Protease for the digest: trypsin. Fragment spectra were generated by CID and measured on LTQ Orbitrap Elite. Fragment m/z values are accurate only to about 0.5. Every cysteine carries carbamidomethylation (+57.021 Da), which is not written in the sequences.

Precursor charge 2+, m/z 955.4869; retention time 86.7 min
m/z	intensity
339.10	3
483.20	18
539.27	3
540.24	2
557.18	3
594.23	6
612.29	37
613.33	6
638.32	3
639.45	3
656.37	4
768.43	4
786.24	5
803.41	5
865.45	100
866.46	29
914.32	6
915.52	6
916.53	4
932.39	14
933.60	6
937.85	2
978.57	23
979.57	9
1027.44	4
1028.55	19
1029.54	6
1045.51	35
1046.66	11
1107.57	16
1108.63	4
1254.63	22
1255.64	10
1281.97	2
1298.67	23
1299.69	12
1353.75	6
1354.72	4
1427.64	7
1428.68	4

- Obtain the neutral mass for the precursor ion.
  Neutral mass = 2 × (m/z − 1.00728) = 1908.959 Da.

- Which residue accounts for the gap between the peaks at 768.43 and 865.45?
  Gap: 97.02 | Match: proline (P) | Residue mass: 97.05

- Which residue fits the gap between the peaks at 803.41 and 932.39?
  Observed 128.98, residue mass 129.04, matched to glutamate (E).

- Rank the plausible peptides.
  ELNAEVFELPGVEPNPR - almost certain

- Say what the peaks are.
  [(339.10, "b3-H2O"), (483.20, "y4"), (539.27, "b5-H2O"), (557.18, "b5"), (594.23, "y5-H2O"), (612.29, "y5"), (613.33, "y5 M+1"), (638.32, "b6-H2O"), (656.37, "b6"), (768.43, "y7"), (786.24, "b7-NH3"), (803.41, "b7"), (865.45, "y8"), (866.46, "y8 M+1"), (914.32, "b8-H2O"), (932.39, "b8"), (978.57, "y9"), (979.57, "y9 M+1"), (1027.44, "b9-H2O"), (1028.55, "b9-NH3"), (1029.54, "b9-NH3 M+1"), (1045.51, "b9"), (1046.66, "b9 M+1"), (1107.57, "y10"), (1108.63, "y10 M+1"), (1254.63, "y11"), (1255.64, "y11 M+1"), (1298.67, "b12"), (1299.69, "b12 M+1"), (1353.75, "y12"), (1354.72, "y12 M+1"), (1427.64, "b13"), (1428.68, "b13 M+1")]